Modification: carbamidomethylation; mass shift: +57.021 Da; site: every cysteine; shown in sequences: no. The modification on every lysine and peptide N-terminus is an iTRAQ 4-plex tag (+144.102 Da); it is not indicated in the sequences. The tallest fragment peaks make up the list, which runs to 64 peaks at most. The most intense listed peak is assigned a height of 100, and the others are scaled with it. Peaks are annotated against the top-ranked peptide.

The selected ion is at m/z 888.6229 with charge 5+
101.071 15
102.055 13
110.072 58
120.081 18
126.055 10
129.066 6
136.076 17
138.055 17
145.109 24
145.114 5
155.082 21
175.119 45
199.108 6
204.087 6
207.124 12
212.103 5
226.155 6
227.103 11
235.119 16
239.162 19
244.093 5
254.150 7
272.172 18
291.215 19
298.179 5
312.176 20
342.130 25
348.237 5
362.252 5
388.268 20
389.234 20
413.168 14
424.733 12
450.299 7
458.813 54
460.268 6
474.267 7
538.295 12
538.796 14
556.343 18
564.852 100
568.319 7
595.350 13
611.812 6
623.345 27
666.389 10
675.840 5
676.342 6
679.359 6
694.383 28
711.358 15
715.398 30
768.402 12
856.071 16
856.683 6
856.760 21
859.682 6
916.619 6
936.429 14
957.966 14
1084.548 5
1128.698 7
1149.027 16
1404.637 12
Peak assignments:
175.119: y1
916.619: y6
458.813: y6 2+
1128.698: y8
564.852: y8 2+
715.398: y11 2+
389.234: b2
623.345: b4
312.176: b4 2+
694.383: b5
424.733: b7 2+
474.267: b8 2+
538.295: b9 2+
611.812: b10 2+
675.840: b11 2+
711.358: b12 2+
450.299: y6-NH3 2+
556.343: y8-NH3 2+
957.966: y16-H3PO4 2+
595.350: a4
666.389: a5
155.082: internal-PG
199.108: internal-PE-CO
207.124: internal-PH-CO
227.103: internal-PE
235.119: internal-PH
254.150: internal-PGV
342.130: internal-PED
413.168: internal-PEDA
101.071: Q immonium
102.055: E immonium
110.072: H immonium
145.109: tag ion
538.796: b9 2+ isotope
676.342: b11 2+ isotope
Proposed sequence: MLPHAPGVQM[Oxidation]QAIPEDAVHEDS[Phospho]GDEDGEDPDKRISIR
Conf.: 90%
PTMs: oxidation on M10 and phosphorylation on S22; Monoisotopic mass: 4438.0450 Da; Matched intensity: 69%; Backbone bonds with an ion: 13 of 36; Protein match: Histone deacetylase 2 (Hdac2, P70288); Location: 373-409; Organism: Mus musculus; Measured neutral mass: 4438.078 Da; Order not fixed by the main ion series: M1-L2, P3-H4, P6-G7, I13-D26, G27-D29, P30-D31, K32-I36

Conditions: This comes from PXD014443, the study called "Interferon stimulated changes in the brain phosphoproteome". The sample was sourced from Mus musculus. Recorded for this sample: material: primary astrocytes; extract: singly phosphorylated peptides; fraction: 2. Enzymatic digestion was performed using trypsin. MS/MS acquired on Q Exactive.